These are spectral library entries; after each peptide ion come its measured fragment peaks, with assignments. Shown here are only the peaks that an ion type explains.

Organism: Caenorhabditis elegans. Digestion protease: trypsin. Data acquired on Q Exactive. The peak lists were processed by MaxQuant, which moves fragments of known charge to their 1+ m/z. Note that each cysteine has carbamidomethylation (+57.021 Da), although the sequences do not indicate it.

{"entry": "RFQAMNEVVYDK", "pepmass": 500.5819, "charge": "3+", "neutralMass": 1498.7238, "Mz": [147.1124,262.1394,425.2019,432.2330,503.2729,524.2729,606.3100,623.3414,634.3096,866.4236], "intensity": [61,44,46,22,100,47,11,15,26,10], "ann": ["y1","y2","y3","b3","b4","y4","y5-NH3","y5","b5","y7"]}
Confidence in the match: 99%

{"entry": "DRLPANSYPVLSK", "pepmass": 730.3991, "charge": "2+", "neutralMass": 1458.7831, "Mz": [147.1128,169.1334,197.1281,216.1338,234.1445,255.1080,272.1348,310.2116,329.2182,347.2290,368.6913,377.6953,385.2182,397.2418,450.2224,450.7177,499.2404,543.3502,667.3487,721.3940,721.8892,736.3716,754.3810,889.4515,899.4322,917.4456,1014.4990,1075.5776,1085.5753,1113.5651,1188.6628,1198.6566,1226.6525,1344.7646], "intensity": [31,13,14,12,61,9,8,8,3,35,3,7,3,2,8,4,2,32,2,8,9,8,17,18,2,100,21,6,26,66,2,29,41,30], "ann": ["y1","int PV-CO","int PV","y2-H2O","y2","b2-NH3","b2","int PVL","y3-H2O","y3","b7-H2O(2+)","b7(2+)","b3","int PVLS","b8-H2O(2+)","b8-NH3(2+)","b9-NH3(2+)","y5","b6","parent-H2O(2+)","parent-NH3(2+)","b7-H2O","b7","a8","b8-H2O","b8","b9","y10","a10","b10","y11","a11","b11","y12"]}
Confidence in the match: 99%

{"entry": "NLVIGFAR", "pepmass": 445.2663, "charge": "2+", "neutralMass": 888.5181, "Mz": [158.0913,175.1187,185.1647,200.1390,205.0967,211.1073,213.1595,228.1340,229.1293,246.1559,270.1804,276.1338,299.2074,309.1908,310.1754,318.1823,327.2021,376.1981,393.2281,433.2184,450.2451,546.3032,563.3292,645.3760,662.3971,775.4813], "intensity": [2,12,8,92,1,2,3,38,7,2,1,2,2,2,4,2,27,2,4,5,44,5,98,2,100,1], "ann": ["y1-NH3","y1","int LV-CO","a2","int GF","b2-NH3","int LV","b2","y2-NH3","y2","int VIG","int GFA","a3","b3-H2O","b3-NH3","int IGF","b3","y3-NH3","y3","y4-NH3","y4","y5-NH3","y5","y6-NH3","y6","y7"]}
Confidence in the match: 99%

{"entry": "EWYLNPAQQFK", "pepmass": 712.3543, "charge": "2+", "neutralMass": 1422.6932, "Mz": [147.1126,159.0898,288.1340,298.1177,316.1283,425.2143,479.1945,718.3906,832.4297,945.5185,1108.5715], "intensity": [41,6,23,22,53,9,10,100,57,14,10], "ann": ["y1","W immonium","a2","b2-H2O","b2","int PAQQ","b3","y6","y7","y8","y9"]}
Confidence in the match: 99%

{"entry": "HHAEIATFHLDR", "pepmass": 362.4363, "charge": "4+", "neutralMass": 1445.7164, "Mz": [175.1186,238.1045,247.1313,275.1242,290.1448,328.1507,344.1807,394.7055,403.2304,430.2233,475.2027,540.2863,687.3586], "intensity": [84,7,6,76,8,47,10,12,58,8,26,100,11], "ann": ["y1","b4(2+)","a2","b2","y2","b3-H2O","y5(2+)","y6(2+)","y3","y7(2+)","b4","y4","y5"]}
Confidence in the match: 99%

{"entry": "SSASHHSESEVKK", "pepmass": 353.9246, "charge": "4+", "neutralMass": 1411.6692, "Mz": [147.0759,147.1122,175.0706,187.6411,257.1958,275.2070,374.2741,590.3486,806.4279,943.4849,1080.5365,1149.5588,1167.5757,1220.5981,1238.6053], "intensity": [65,100,21,11,11,30,15,31,24,44,45,24,43,17,45], "ann": ["a2","y1","b2","y3(2+)","y2-H2O","y2","y3","y5","y7","y8","y9","y10-H2O","y10","y11-H2O","y11"]}
Confidence in the match: 99%